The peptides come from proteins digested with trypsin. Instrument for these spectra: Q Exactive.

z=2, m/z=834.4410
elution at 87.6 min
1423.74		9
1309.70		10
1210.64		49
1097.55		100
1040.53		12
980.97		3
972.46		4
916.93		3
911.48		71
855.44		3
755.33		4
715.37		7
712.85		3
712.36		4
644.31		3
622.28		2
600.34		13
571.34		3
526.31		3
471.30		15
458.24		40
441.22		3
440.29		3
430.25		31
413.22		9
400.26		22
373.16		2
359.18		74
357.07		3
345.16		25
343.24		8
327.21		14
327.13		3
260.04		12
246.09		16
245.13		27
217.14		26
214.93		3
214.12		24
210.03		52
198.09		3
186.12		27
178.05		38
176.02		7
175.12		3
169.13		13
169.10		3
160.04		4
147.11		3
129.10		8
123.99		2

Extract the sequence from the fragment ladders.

The neutral mass of the precursor (m/z 834.4410, 2+) is 1666.867 Da.

y series, C-terminal end first, starting from the mass of water plus a proton (19.018):
y1 147.11: +128.09 = K
y3 343.24: +196.13 = a gap, perhaps P + V
y4 400.26: +57.02 = G
y5 471.30: +71.04 = A
y6 600.34: +129.04 = E
y7 715.37: +115.03 = D
y9 911.48: +196.11 = a gap, perhaps P + V
y10 1040.53: +129.05 = E
y11 1097.55: +57.02 = G
y12 1210.64: +113.09 = L/I
y13 1309.70: +99.06 = V
y14 1423.74: +114.04 = N
The gap from the last y ion to the whole peptide (MH+) is 244.13, which corresponds to a gap, perhaps F + P, or L/I + M

b-ion series, N-terminus onward, starting at 1.007 (a proton):
b2 245.13: +244.12 = a gap, perhaps F + P, or L/I + M
b3 359.18: +114.05 = N
b4 458.24: +99.06 = V

From these steps alone: [gap 244.12]NVLGE[gap 196.11]DEAG[gap 196.13]K. Mass does not tell L from I, so L stands for either.

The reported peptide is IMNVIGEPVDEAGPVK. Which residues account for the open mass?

244.12: IM, 244.125 by calculation
196.11: PV, 196.121 by calculation
196.13: PV, 196.121 by calculation
Calculated mass 1666.860 Da; observed 1666.867 Da.

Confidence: secure
Assigned peaks:
ion	m/z
y11	1097.55
b3	359.18
y9	911.48
y12	1210.64
b4	458.24
a4	430.25
b2	245.13
internal NV-CO	186.12
a2	217.14
internal MNV	345.16
internal NV	214.12
y4	400.26
internal MN	246.09
y5	471.30
internal NVI	327.21
y6	600.34
y10	1040.53
y13	1309.70
y14	1423.74
y1-H2O	129.10
y3	343.24
y7	715.37
b4-NH3	441.22
y1	147.11